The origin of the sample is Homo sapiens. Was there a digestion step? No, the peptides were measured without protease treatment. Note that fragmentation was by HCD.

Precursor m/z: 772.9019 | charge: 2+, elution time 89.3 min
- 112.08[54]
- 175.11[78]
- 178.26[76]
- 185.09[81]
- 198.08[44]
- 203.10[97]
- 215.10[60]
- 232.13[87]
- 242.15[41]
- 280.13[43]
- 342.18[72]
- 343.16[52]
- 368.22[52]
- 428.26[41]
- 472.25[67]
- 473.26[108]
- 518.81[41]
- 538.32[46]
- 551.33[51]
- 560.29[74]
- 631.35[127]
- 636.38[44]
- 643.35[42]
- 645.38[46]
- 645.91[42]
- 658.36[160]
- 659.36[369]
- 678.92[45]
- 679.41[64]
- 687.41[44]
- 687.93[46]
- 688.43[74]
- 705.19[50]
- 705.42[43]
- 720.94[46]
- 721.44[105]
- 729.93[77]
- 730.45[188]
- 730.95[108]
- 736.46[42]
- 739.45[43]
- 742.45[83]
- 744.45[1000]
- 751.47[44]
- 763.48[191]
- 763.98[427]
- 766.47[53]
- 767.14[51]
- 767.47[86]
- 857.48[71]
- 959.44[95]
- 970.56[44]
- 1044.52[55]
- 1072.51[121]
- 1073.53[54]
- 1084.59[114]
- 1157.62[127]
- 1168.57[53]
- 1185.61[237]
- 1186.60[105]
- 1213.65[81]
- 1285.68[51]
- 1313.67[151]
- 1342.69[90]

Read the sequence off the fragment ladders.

The neutral mass calculated from the precursor m/z 772.9019 and charge 2+ is 1543.789 Da.

y series, C-terminal residue first, counted from water plus a proton (19.018):
y2 232.13: +213.11 = a gap that may be G + R, or N + V (this step gives no order)
y? 742.45: +510.32 = a gap (residues unknown)
y? 857.48: +115.03 = D
y? 970.56: +113.08 = L/I
y? 1084.59: +114.03 = N
y? 1213.65: +129.06 = E
y? 1342.69: +129.04 = E
The gap from the last y ion to the whole peptide (MH+) is 202.11, which corresponds to possibly T + T

b series | from N-terminus | start H+ (1.007):
b2 203.10: +202.09 = a gap that may be A + M, or C + V, or T + T (this step gives no order)
b? 959.44: +756.34 = a gap (residues unknown)
b? 1072.51: +113.07 = L/I
b? 1185.61: +113.10 = L/I
b? 1313.67: +128.06 = Q
End of the b ladder to MH+ - H2O: 213.12 = a gap that may be G + R, or N + V (this step gives no order)

Between the cleavages of b 959.44 and y 742.45, by the precursor mass: 156.09 = R

Sequence with mass gaps: [202.09 Da]EENLDRLLQ[213.11 Da]. Each L may be isoleucine.

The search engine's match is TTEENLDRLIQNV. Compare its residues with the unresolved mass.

202.09 Da is TT, whose residues add up to 202.095.
213.11 Da is NV, whose residues add up to 213.111.
The whole peptide comes to 1543.784 Da, against 1543.789 measured.

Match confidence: 0.99
Peak identities: 175.11 = a2, 185.09 = b2-H2O, 203.10 = b2, 215.10 = y2-NH3, 232.13 = y2, 342.18 = y3-H2O, 343.16 = y3-NH3, 742.45 = y6, 857.48 = y7, 959.44 = b8, 970.56 = y8, 1072.51 = b9, 1084.59 = y9, 1157.62 = a10, 1168.57 = b10-NH3, 1185.61 = b10, 1213.65 = y10, 1313.67 = b11, 1342.69 = y11